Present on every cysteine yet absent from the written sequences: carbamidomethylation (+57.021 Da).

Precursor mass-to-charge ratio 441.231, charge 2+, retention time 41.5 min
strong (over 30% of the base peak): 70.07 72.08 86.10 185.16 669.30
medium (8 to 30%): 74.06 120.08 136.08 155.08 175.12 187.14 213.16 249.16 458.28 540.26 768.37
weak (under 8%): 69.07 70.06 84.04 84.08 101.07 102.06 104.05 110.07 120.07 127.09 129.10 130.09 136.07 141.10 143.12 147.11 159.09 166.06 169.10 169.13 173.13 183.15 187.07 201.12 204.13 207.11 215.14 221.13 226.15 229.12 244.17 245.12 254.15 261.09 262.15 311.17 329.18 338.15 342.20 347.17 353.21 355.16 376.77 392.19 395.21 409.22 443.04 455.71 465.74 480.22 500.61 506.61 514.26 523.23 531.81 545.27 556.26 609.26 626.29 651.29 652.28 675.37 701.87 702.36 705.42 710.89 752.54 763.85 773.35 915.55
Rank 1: IVEMFSR - 99%
Molecular formula: C39H64N10O11S
Matched intensity: 62%
Backbone bonds with an ion: 6 of 6
Protein match: GTP cyclohydrolase 1 (folE, Q55759)
Position in protein: 150-156
Protein's organism: Synechocystis sp.
Neutral mass: 880.447 Da
Residues whose order the peaks leave open: none
Assignments:
175.12	y1 +R
262.15	y2 +S
409.22	y3 +F
540.26	y4 +M
669.30	y5 +E
768.37	y6 +V
213.16	b2 +IV
342.20	b3 +E
245.12	y2-NH3
392.19	y3-NH3
523.23	y4-NH3
651.29	y5-H2O
652.28	y5-NH3
185.16	a2
201.12	internal-VE-CO
229.12	internal-VE
261.09	internal-EM
72.08	immonium V
84.04	immonium E-H2O
86.10	immonium L/I
102.06	immonium E
104.05	immonium M
120.08	immonium F

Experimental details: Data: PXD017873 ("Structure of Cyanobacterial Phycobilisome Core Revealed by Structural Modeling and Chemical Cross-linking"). The sample originates from Synechocystis sp. PCC 6803 substr. GT-S. Sample conditions: treatment: BS3 chemical cross-linking. Proteolytic enzyme: trypsin. Which instrument? Q Exactive HF.